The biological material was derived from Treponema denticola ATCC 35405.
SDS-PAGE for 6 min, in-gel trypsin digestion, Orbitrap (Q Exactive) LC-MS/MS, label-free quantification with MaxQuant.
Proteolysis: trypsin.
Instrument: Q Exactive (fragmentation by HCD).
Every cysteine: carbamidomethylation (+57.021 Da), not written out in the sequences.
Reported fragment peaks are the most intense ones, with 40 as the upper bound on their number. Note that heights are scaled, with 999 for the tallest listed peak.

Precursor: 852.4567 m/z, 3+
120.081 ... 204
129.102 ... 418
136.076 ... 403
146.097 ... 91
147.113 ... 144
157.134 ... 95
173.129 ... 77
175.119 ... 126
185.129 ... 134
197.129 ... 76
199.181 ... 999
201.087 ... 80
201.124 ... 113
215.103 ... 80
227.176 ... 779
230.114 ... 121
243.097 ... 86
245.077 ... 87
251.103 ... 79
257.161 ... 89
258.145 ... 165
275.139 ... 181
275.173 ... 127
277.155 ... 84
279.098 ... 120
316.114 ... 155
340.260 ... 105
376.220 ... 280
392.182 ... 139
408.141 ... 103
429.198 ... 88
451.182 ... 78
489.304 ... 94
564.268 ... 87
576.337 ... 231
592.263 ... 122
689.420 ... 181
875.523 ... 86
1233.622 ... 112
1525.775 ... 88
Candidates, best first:
* ILLAEDYLVKDEDYSVLSLTQK, probability 90%
PTMs: none; Molecular formula: C116H187N25O39; Theoretical neutral mass: 2554.3418 Da; Precursor mass error: +2.5 ppm; Share of listed intensity explained: 82%; Bond coverage: 10 of 21; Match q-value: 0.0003; From protein: DNA helicase RecQ (recQ, Q73QW7); Protein positions: 487-508; Measured neutral mass: 2554.348 Da; Order taken from the database: A4-V9, K10-Y14, S15-V16
Annotation:
147.11 → y1
275.17 → y2
376.22 → y3
489.30 → y4
576.34 → y5
689.42 → y6
875.52 → y8
1525.78 → y13
227.18 → b2
340.26 → b3
129.10 → y1-H2O
257.16 → y2-H2O
258.15 → y2-NH3
199.18 → a2
157.13 → int LA-CO
173.13 → int LS-CO
185.13 → int LA
201.09 → int AE
201.12 → int LS
230.11 → int TQ
245.08 → int ED
251.10 → int YS
277.16 → int YL
279.10 → int DY
316.11 → int AED
392.18 → int DYL
408.14 → int EDY
429.20 → int LAED
136.08 → imm Y